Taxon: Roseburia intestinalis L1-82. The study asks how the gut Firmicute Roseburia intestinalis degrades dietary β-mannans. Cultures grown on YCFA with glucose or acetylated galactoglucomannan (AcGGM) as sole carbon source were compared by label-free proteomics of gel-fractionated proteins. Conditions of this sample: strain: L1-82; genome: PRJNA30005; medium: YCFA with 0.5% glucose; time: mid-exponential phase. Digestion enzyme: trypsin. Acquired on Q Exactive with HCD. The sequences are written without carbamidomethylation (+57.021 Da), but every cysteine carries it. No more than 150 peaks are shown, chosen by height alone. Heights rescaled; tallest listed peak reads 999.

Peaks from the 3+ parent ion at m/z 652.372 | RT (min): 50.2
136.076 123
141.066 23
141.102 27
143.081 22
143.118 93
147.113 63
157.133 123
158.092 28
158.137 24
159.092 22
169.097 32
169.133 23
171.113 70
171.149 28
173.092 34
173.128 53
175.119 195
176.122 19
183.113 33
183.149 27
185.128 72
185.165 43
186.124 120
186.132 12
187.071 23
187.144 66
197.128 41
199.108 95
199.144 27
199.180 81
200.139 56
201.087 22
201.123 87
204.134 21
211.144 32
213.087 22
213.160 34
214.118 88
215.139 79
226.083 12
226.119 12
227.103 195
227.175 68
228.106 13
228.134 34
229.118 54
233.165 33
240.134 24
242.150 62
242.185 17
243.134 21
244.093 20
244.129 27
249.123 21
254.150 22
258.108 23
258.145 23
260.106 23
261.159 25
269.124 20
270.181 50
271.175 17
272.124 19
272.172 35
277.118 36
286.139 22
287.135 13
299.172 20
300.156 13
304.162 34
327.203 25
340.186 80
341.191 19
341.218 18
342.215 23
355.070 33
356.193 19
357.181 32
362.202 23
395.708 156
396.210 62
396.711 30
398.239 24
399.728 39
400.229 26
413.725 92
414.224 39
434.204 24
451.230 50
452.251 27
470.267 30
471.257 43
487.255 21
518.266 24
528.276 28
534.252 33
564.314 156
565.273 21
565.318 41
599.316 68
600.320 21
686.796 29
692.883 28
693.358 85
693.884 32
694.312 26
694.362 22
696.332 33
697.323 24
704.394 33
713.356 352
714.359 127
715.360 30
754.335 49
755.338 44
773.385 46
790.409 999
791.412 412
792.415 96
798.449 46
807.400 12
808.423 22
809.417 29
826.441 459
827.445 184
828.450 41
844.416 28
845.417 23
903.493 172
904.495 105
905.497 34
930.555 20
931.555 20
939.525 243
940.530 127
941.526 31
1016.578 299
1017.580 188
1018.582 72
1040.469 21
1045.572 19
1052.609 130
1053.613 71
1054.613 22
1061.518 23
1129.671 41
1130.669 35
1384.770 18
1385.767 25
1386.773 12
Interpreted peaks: 175.119 y1, 304.162 y2, 451.230 y3, 226.119 y3++, 564.314 y4, 693.358 y5, 790.409 y6, 395.708 y6++, 903.493 y7, 452.251 y7++, 1016.578 y8, 1129.671 y9, 200.139 b2, 271.175 b3, 342.215 b4, 471.257 b5, 528.276 b6, 599.316 b7, 713.356 b8, 357.181 b8++, 826.441 b9, 413.725 b9++, 939.525 b10, 470.267 b10++, 1052.609 b11, 158.092 y1-NH3, 287.135 y2-NH3, 434.204 y3-NH3, 773.385 y6-NH3, 798.449 y14-H2O++, 183.113 b2-NH3, 254.150 b3-NH3, 696.332 b8-NH3, 808.423 b9-H2O, 809.417 b9-NH3, 143.081 internal-AA, 173.092 internal-AE-CO, 183.149 internal-LP-CO, 187.071 internal-EG, 199.108 internal-PE-CO, 199.180 internal-II-CO, 201.087 internal-AE, 211.144 internal-LP, 214.118 internal-AAA, 215.139 internal-EL-CO, 227.103 internal-PE, 227.175 internal-II, 228.134 internal-NI, 233.165 internal-LF-CO, 243.134 internal-EL, 249.123 internal-FE-CO, 258.108 internal-AEG, 261.159 internal-LF, 272.124 internal-AAE, 277.118 internal-FE, 299.172 internal-ANI, 340.186 internal-LPE, 341.218 internal-NII, 356.193 internal-GANI, 487.255 internal-PELF, 176.122 y1 iso1, 228.106 internal-PE iso1, 341.191 internal-LPE iso1, 396.210 y6++ iso1, 396.711 y6++ iso2, 414.224 b9++ iso1, 565.318 y4 iso1, 600.320 b7 iso1, 694.362 y5 iso1, 714.359 b8 iso1, 715.360 b8 iso2, 791.412 y6 iso1, 792.415 y6 iso2, 827.445 b9 iso1, 828.450 b9 iso2, 904.495 y7 iso1, 905.497 y7 iso2, 940.530 b10 iso1, 941.526 b10 iso2, 1017.580 y8 iso1, 1018.582 y8 iso2, 1053.613 b11 iso1, 1054.613 b11 iso2, 1130.669 y9 iso1
First choice: KAAAEGANIILLPELFER (firm)
Mods: none
Calculated monoisotopic mass: 1954.0888 Da
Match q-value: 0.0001
From protein: N-carbamoyl-D-amino acid hydrolase (aguB, C7GAK0)
Observed mass: 1954.094 Da